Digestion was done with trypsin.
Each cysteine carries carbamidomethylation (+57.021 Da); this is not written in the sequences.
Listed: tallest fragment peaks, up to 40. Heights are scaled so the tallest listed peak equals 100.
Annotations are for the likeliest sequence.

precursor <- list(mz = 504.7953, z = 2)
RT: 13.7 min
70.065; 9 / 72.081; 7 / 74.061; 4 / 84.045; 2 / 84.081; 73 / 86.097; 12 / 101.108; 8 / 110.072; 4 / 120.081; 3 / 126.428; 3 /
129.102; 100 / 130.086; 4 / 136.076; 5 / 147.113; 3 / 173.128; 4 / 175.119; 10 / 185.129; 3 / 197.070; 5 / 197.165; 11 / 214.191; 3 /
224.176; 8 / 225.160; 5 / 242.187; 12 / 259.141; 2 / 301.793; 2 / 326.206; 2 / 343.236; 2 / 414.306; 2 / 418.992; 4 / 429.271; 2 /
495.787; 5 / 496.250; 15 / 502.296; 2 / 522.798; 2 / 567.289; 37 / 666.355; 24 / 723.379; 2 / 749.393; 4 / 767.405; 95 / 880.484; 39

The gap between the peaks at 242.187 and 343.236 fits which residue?
For a gap of 101.049, the match is threonine (T), with residue mass 101.048.

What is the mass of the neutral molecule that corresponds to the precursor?
With 1.00728 as the proton mass, (m/z − 1.00728) × 2 = 1007.576 Da.

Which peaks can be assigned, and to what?
767.41: y7 | 84.08: immonium K-NH3 | 880.48: y8 | 567.29: y5 | 666.36: y6 | 496.25: y4 | 86.10: immonium L/I | 242.19: b2 | 175.12: y1 | 101.11: a1 | 224.18: b2-H2O | 72.08: immonium V | 225.16: b2-NH3 | 136.08: immonium Y | 495.79: parent-H2O^2 | 74.06: immonium T | 749.39: y7-H2O | 214.19: a2 | 326.21: b3-NH3 | 259.14: y2-NH3 | 343.24: b3

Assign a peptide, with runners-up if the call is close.
KLTVAGYTR, confident, 99%

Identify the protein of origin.
Uncharacterized protein (SMACR_02523, A0A8S8ZLI7), residues 607 to 615.

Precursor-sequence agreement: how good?
Taking 504.7955 as the calculated m/z, the error equals -0.3 ppm.

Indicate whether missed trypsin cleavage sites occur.
1 missed, following K1.